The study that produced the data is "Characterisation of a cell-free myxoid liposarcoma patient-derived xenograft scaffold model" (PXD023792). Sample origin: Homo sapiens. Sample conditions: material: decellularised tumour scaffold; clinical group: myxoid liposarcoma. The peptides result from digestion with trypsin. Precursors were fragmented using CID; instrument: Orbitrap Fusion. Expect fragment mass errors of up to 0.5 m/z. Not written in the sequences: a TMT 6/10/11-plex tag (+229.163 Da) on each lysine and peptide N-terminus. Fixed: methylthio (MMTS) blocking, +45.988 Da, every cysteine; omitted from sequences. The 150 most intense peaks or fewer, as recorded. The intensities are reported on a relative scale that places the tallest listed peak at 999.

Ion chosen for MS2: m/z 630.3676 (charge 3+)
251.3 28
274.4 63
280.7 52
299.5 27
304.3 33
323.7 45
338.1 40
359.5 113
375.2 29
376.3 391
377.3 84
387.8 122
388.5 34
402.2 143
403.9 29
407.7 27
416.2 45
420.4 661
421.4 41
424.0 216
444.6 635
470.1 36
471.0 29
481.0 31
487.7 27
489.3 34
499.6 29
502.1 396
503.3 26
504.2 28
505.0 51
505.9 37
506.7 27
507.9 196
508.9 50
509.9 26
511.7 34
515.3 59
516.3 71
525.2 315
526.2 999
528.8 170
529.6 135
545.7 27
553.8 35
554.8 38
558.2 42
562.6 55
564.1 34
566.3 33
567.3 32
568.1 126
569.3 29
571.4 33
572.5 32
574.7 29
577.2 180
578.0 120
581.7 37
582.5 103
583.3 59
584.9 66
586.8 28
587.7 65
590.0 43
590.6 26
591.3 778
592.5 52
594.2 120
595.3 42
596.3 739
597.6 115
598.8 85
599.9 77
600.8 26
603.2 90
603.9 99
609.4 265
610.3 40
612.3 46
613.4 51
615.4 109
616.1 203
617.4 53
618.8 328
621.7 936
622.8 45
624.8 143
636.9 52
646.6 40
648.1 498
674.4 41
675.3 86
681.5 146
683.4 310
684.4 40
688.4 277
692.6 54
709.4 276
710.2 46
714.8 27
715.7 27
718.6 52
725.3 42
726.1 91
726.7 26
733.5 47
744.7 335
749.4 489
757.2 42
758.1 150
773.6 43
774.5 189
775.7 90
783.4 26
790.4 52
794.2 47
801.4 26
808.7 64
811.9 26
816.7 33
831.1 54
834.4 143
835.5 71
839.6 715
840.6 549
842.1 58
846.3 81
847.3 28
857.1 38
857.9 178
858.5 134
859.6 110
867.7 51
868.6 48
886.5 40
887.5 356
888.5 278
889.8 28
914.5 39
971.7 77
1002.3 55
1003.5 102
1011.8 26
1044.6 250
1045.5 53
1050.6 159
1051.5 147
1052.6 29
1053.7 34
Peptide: GVLM[+15.9949]AGLYPNLIQVR
Posterior probability: 90%
Modifications: oxidation on M4
Elemental formula: C83[13C]4H146N21[15N]O22S
Error: +0.1 ppm
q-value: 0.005
Residues the ladder does not order: G1-G6, P9-L11, Q13-V14
Fragment matches:
| m/z | ion |
|---|---|
| 402.2 | y(3) |
| 515.3 | y(4) |
| 839.6 | y(7) |
| 420.4 | y(7)(2+) |
| 502.1 | y(8)(2+) |
| 774.5 | b(6) |
| 887.5 | b(7) |
| 444.6 | b(7)(2+) |
| 1050.6 | b(8) |
| 526.2 | b(8)(2+) |
| 688.4 | b(11)(2+) |
| 744.7 | b(12)(2+) |
| 857.9 | b(14)(2+) |
| 624.8 | parent-H2O(3+) |